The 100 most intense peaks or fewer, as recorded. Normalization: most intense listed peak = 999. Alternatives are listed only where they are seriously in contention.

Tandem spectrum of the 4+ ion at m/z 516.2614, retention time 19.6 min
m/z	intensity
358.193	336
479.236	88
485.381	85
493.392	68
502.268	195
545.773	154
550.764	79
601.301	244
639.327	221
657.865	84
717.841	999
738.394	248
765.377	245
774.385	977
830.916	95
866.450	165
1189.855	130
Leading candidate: LQC(+57.02)ILSEQSHQVHETPR (0.99)
Modifications: carbamidomethylation on C3; Monoisotopic mass: 2061.0062 Da; Matched intensity: 80%; Cleavages seen: 8 of 16; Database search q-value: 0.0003
Annotated peaks: y4 502.268, y5 639.327, y6 738.394, y7 866.450, y9++ 545.773, y12++ 717.841, y13++ 774.385, y14++ 830.916, y10-NH3++ 601.301, y13-H2O++ 765.377

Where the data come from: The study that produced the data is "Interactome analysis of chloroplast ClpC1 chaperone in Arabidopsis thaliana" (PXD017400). The material is from Arabidopsis thaliana. Strep-Tactin XT affinity purification, SDS-PAGE, 6 gel slices per lane, in-gel trypsin digestion, nanoLC C18 100 min gradient, Q Exactive data-dependent MS/MS. Experimental condition: material: rosette leaf, StrepTactin affinity eluate. Peptides were produced with trypsin as the protease. Measurements were performed with Q Exactive as the instrument.